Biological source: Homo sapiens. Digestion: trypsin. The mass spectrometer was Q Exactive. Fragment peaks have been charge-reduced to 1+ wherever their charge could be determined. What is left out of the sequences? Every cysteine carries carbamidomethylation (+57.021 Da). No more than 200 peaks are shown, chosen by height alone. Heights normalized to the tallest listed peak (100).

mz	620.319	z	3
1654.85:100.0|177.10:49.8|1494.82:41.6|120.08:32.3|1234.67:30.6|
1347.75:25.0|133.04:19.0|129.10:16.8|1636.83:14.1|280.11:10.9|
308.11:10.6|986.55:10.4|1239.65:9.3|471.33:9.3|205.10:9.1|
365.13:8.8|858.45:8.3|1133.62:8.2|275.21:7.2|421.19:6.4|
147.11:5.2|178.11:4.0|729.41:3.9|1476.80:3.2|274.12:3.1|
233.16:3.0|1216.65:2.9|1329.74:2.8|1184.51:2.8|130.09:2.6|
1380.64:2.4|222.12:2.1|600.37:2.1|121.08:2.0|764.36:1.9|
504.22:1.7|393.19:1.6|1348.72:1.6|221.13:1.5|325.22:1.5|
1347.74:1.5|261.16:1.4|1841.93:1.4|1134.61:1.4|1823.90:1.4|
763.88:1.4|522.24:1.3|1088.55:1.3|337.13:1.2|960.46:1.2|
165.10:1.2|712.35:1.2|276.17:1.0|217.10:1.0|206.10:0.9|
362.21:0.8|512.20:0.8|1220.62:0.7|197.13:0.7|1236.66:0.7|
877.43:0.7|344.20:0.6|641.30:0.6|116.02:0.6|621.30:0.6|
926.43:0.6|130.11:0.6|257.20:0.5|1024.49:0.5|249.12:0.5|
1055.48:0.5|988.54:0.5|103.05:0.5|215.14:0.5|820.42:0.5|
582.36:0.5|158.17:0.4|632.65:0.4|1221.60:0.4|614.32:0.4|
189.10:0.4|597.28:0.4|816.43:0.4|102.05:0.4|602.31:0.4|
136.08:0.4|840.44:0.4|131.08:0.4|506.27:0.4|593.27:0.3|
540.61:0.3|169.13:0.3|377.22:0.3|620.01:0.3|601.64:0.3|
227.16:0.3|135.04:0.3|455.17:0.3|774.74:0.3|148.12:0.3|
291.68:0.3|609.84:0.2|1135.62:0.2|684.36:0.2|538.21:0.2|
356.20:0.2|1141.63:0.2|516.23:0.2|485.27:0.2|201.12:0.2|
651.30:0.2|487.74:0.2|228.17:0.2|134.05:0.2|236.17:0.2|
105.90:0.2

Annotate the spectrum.
147.11 = y1 +K, 275.21 = y2 +K, 471.33 = y4 +PV, 236.17 = y4(2+), 600.37 = y5 +E, 729.41 = y6 +E, 858.45 = y7 +E, 986.55 = y8 +K, 1133.62 = y9 +F, 1234.67 = y10 +T, 1347.75 = y11 +I, 1494.82 = y12 +F, 1654.85 = y13 +C, 205.10 = b2 +GF, 365.13 = b3 +C, 512.20 = b4 +F, 129.10 = y1-H2O, 130.09 = y1-NH3, 257.20 = y2-H2O, 582.36 = y5-H2O, 291.68 = y5-H2O(2+), 356.20 = y6-H2O(2+), 840.44 = y7-H2O, 485.27 = y8-NH3(2+), 1216.65 = y10-H2O, 1329.74 = y11-H2O, 1476.80 = y12-H2O, 1636.83 = y13-H2O, 177.10 = a2, 337.13 = a3, 614.32 = p-H2O(3+), 169.13 = internal PV-CO, 197.13 = internal PV, 215.14 = internal IT, 221.13 = internal TF-CO, 228.17 = internal VK, 233.16 = internal FI-CO, 249.12 = internal TF, 261.16 = internal FI, 276.17 = internal FK, 280.11 = internal FC-CO, 308.11 = internal FC, 325.22 = internal PVK, 344.20 = internal FIT-H2O, 362.21 = internal FIT, 377.22 = internal TFK, 421.19 = internal CFI, 455.17 = internal FCF, 522.24 = internal CFIT, 102.05 = imm E, 120.08 = imm F, 133.04 = imm C(cam), 121.08 = imm F+i, 130.11 = y1-H2O+i, 134.05 = imm C(cam)+i, 148.12 = y1+i, 178.11 = a2+i, 206.10 = b2+i

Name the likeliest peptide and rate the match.
GFCFITFKEEEPVKK
How sure: 99%

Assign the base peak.
Identity of m/z 1654.85: y13 - the last 13 residues (CFITFKEEEPVKK), charge 1+.

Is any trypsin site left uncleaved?
2; cleavage was missed after K8 and K14.

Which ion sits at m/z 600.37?
Peak m/z 600.37 -> y5: the last 5 residues (EPVKK), charge 1+.

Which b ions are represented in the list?
b2, b3 and b4.